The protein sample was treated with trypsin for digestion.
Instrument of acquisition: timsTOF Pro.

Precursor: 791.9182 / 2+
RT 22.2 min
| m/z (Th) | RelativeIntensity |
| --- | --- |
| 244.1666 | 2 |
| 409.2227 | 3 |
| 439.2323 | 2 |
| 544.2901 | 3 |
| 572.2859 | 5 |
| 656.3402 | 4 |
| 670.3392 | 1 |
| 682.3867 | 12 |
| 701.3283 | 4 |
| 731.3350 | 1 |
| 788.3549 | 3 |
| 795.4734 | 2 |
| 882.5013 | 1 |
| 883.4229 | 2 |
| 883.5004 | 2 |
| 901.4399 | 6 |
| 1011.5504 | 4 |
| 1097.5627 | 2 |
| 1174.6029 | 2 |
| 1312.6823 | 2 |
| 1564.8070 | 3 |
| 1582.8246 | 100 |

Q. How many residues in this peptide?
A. Number of residues: 14.

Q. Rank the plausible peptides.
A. LGTHYESIPVNQPK
ID confidence: high

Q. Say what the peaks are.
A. 244.1666 (y(2)), 682.3867 (y(6)), 795.4734 (y(7)), 882.5013 (y(8)), 1011.5504 (y(9)), 1174.6029 (y(10)), 656.3402 (y(11)^2+), 409.2227 (b(4)), 572.2859 (b(5)), 701.3283 (b(6)), 788.3549 (b(7)), 901.4399 (b(8)), 1097.5627 (b(10)), 670.3392 (b(12)^2+), 883.4229 (b(8)-18), 544.2901 (a(5)), 1582.8246 (prec), 439.2323 (int. PVNQ)